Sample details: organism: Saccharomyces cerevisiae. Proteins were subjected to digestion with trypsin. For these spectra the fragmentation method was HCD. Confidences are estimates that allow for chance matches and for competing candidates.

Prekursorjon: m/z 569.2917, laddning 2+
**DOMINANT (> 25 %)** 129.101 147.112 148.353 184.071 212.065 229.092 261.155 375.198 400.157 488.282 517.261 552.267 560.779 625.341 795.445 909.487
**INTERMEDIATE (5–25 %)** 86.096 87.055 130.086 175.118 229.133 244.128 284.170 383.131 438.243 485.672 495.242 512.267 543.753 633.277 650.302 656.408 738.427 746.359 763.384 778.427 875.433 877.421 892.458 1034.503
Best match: NNNGIHINNK 99%
PTMs: none | Formula: C46H76N18O16 | Precursor error: +0.2 ppm | Matched intensity: 72% | Bonds covered: 9 of 9 | Measured neutral mass: 1136.569 Da | Specificity: one end was not made by the enzyme | Order taken from the database: none
Peak assignments: 86.096 = immonium L/I; 87.055 = a1; 129.101 = y1-H2O; 130.086 = y1-NH3; 147.112 = y1; 212.065 = b2-NH3; 229.092 = b2; 244.128 = y2-NH3; 261.155 = y2; 375.198 = y3; 383.131 = b4-NH3; 400.157 = b4; 488.282 = y4; 512.267 = y9++; 560.779 = prec-NH3++; 625.341 = y5; 633.277 = b6-NH3; 650.302 = b6; 738.427 = y6; 746.359 = b7-NH3; 763.384 = b7; 795.445 = y7; 877.421 = b8; 892.458 = y8-NH3; 909.487 = y8